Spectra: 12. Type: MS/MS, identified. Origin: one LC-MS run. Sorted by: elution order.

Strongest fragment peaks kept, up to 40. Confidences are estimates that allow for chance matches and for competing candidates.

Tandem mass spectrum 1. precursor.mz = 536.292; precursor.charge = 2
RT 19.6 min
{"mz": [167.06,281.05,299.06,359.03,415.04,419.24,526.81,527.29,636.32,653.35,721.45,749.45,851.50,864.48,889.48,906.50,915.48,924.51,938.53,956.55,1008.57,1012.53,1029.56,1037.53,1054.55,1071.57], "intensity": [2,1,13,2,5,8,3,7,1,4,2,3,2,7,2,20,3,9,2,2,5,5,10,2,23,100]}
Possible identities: {"RPGRGEPRF": "high"}
Share of listed intensity explained: 60%; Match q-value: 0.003
Peak labels: 1071.57 [precursor]; 906.50 [b8]; 419.24 [y3]; 527.29 [precursor-H2O^2]; 653.35 [b6]; 915.48 [y8]; 889.48 [b8-NH3]; 636.32 [b6-NH3]

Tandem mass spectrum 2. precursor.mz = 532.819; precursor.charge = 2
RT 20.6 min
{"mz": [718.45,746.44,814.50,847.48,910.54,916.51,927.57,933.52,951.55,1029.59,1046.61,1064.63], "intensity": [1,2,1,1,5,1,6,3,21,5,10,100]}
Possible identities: {"HPVIRRSSL": "high"}
Share of listed intensity explained: 73%; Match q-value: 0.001
Peak labels: 1064.63 [precursor]; 927.57 [y8]; 910.54 [y8-NH3]; 933.52 [b8]; 916.51 [b8-NH3]

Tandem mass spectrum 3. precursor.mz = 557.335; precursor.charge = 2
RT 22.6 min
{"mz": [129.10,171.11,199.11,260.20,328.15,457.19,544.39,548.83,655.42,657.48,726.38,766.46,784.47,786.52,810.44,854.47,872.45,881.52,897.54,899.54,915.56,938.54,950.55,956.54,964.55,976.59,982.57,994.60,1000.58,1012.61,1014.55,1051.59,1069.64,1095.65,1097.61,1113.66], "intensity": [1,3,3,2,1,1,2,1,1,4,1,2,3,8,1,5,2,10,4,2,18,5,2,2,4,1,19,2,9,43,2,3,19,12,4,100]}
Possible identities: {"TPEELRKKL": "very high"}
Share of listed intensity explained: 72%; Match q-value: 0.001
Peak labels: 1113.66 [precursor]; 1012.61 [y8]; 982.57 [b8]; 915.56 [y7]; 786.52 [y6]; 854.47 [b7]; 657.48 [y5]; 964.55 [b8-H2O]; 199.11 [b2]; 171.11 [a2]; 260.20 [y2]; 994.60 [y8-H2O]; 544.39 [y4]; 328.15 [b3]; 457.19 [b4]; 726.38 [b6]

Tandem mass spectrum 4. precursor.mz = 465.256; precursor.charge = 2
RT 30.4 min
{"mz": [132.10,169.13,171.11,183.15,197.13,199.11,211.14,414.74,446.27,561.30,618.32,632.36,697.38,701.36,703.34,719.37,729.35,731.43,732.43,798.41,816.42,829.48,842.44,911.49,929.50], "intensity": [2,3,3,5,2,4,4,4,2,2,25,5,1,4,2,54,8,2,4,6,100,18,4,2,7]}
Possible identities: {"LPTGDRTGL": "very high"}
Share of listed intensity explained: 80%; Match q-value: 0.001
Peak labels: 816.42 [y8]; 719.37 [y7]; 618.32 [y6]; 929.50 [precursor]; 798.41 [b8]; 183.15 [a2]; 211.14 [b2]; 701.36 [y7-H2O]; 199.11 [PT internal]; 171.11 [y2-H2O]; 132.10 [y1]; 446.27 [y4]; 561.30 [y5]

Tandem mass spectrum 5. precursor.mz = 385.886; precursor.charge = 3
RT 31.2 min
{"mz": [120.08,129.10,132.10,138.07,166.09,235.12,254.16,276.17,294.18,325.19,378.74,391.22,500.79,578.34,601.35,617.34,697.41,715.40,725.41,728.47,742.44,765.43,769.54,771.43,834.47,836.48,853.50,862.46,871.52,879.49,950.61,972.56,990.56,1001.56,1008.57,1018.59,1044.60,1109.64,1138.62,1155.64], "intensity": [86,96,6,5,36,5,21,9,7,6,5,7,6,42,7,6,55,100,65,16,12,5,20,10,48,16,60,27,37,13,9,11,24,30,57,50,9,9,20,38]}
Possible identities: {"HPRPINFKF": "very high"}
Share of listed intensity explained: 47%; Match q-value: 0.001
Peak labels: 715.40 [b6]; 725.41 [PRPINF internal]; 1018.59 [y8]; 834.47 [a7]; 578.34 [PRPIN internal]; 1155.64 [precursor]; 166.09 [y1]; 1001.56 [y8-NH3]; 862.46 [b7]; 990.56 [b8]; 972.56 [b8-H2O]; 276.17 [y2-H2O]; 294.18 [y2]; 601.35 [b5]; 391.22 [b3]; 325.19 [PIN internal]; 765.43 [y6]; 235.12 [b2]

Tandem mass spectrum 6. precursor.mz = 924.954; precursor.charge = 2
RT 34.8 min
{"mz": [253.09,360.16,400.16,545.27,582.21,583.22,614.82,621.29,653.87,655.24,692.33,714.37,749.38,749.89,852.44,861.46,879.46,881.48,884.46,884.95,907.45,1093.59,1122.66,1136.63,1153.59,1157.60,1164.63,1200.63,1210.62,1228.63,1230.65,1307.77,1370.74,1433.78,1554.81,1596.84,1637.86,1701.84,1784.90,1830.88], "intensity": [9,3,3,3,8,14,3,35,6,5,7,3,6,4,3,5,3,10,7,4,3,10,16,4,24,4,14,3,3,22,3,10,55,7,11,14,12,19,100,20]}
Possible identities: {"HDFVLRM(ox)NKAPTAGFE": "high"}
Share of listed intensity explained: 35%; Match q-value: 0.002
Peak labels: 621.29 [y6]; 1228.63 [b10]; 1701.84 [b15]; 1164.63 [b10-CH4SO]; 1596.84 [y14]; 1637.86 [b15-CH4SO]; 1554.81 [b14]; 1093.59 [b9-CH4SO]; 253.09 [b2]; 692.33 [y7]; 749.38 [b13^2]; 1157.60 [b9]; 614.82 [b10^2]; 1210.62 [b10-H2O]; 1200.63 [a10]; 400.16 [b3]

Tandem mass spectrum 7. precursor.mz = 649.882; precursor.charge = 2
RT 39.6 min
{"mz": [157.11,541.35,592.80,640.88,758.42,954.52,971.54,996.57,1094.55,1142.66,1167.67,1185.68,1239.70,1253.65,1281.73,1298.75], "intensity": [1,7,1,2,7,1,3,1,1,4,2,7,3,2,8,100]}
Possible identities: {"RPIYIDGRPVL": "high"}
Share of listed intensity explained: 84%; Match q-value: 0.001
Peak labels: 1298.75 [precursor]; 758.42 [b6]; 541.35 [y5]; 1142.66 [y10]; 971.54 [b8]; 640.88 [precursor-H2O^2]; 1167.67 [b10]; 954.52 [b8-NH3]

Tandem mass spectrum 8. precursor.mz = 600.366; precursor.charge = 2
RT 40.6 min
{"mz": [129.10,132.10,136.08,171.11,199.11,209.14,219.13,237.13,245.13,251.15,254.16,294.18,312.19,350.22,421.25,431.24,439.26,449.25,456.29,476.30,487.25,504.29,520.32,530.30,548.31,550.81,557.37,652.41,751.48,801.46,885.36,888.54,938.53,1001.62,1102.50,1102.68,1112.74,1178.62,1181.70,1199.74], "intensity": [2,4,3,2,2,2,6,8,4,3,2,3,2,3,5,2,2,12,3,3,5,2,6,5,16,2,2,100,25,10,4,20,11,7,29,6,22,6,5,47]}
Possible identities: {"TPLHVPVPRAL": "very high"}
Share of listed intensity explained: 58%; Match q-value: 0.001
Peak labels: 652.41 [y6]; 751.48 [y7]; 888.54 [y8]; 548.31 [b5]; 449.25 [b4]; 237.13 [HV internal]; 1001.62 [y9]; 520.32 [a5]; 530.30 [b5-H2O]; 421.25 [b8^2]; 132.10 [y1]; 350.22 [LHV internal]; 251.15 [LH internal]; 456.29 [y4]; 294.18 [b3-H2O]; 209.14 [HV-CO internal]; 254.16 [PR internal]; 171.11 [a2]; 199.11 [b2]; 312.19 [b3]; 431.24 [b4-H2O]; 439.26 [y4-NH3]

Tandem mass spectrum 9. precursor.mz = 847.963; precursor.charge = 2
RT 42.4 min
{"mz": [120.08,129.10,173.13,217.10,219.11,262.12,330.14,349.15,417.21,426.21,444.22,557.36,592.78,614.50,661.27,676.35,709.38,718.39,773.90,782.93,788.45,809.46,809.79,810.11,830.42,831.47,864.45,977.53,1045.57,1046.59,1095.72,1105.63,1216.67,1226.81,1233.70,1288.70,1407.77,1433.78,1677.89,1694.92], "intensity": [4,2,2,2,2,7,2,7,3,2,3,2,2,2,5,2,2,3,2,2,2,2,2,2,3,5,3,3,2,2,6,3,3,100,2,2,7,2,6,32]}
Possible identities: {"FNSIQKLKSNQFAGL": "very high"}
Share of listed intensity explained: 35%; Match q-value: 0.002
Peak labels: 1694.92 [precursor]; 349.15 [b3]; 262.12 [b2]; 831.47 [b7]; 120.08 [immonium F]; 718.39 [b6]; 1105.63 [y10]; 977.53 [y9]; 1216.67 [y11-NH3]; 864.45 [y8]; 444.22 [b4-H2O]; 1233.70 [y11]; 1046.59 [b9]; 1288.70 [b11]; 709.38 [b12-H2O^2]; 773.90 [b14-NH3^2]; 330.14 [SNQ internal]

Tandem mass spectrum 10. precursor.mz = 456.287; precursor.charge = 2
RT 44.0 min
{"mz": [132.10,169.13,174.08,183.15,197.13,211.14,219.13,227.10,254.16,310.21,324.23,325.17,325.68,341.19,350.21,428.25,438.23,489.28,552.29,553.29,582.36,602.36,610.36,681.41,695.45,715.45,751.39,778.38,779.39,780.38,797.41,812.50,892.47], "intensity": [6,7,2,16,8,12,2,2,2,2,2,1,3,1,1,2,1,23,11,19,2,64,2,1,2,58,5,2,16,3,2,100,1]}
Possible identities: {"VPLLGRSGL": "very high"}
Share of listed intensity explained: 78%; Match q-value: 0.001
Peak labels: 812.50 [y8]; 602.36 [y6]; 715.45 [y7]; 489.28 [y5]; 183.15 [PL-CO internal]; 211.14 [PL internal]; 197.13 [b2]; 169.13 [a2]; 132.10 [y1]; 324.23 [PLL internal]; 310.21 [b3]

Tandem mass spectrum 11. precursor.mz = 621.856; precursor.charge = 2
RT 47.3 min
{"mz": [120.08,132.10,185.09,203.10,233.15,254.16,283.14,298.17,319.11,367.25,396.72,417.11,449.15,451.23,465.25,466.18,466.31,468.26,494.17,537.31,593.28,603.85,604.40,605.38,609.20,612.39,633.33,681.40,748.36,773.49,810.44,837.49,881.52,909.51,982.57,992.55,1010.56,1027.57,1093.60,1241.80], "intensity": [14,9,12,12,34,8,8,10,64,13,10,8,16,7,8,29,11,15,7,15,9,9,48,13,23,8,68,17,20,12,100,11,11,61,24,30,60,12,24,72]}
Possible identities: {"RPVNLTEVTTL": "very high"}
Share of listed intensity explained: 41%; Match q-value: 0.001
Peak labels: 810.44 [b7]; 909.51 [b8]; 1010.56 [b9]; 233.15 [y2]; 992.55 [b9-H2O]; 982.57 [a9]; 1093.60 [b10-H2O]; 681.40 [b6]; 881.52 [a8]; 396.72 [b7-H2O^2]; 132.10 [y1]; 254.16 [b2]

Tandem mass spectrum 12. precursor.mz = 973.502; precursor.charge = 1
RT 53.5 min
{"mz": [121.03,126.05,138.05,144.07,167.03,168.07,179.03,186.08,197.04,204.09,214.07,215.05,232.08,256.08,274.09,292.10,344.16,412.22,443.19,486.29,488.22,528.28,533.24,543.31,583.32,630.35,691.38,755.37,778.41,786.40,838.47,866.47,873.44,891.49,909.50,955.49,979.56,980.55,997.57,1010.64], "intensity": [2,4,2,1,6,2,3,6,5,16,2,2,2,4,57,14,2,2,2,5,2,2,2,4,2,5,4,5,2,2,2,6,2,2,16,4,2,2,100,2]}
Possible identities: {"M(ox)PVSGPGLSL": "high"}
Share of listed intensity explained: 16%; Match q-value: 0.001
Peak labels: 909.50 [precursor-CH4SO]; 486.29 [y5]; 630.35 [y7]; 755.37 [b8]; 955.49 [precursor-H2O]; 543.31 [y6]; 691.38 [b8-CH4SO]; 344.16 [b3]; 488.22 [b5]; 778.41 [b9-CH4SO]

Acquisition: Taxon: Homo sapiens. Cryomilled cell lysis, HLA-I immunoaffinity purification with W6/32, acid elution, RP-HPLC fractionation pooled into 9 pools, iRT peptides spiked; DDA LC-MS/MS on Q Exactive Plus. Recorded for this sample: strain: C1R.B*07:02; material: B-lymphoblastoid cells; genotype: transfected with HLA-B*07:02; treatment: uninfected; extract: HLA class I peptides immunopurified with W6/32 antibody; fraction: pool 1. The analysis was done without digesting the sample with a protease.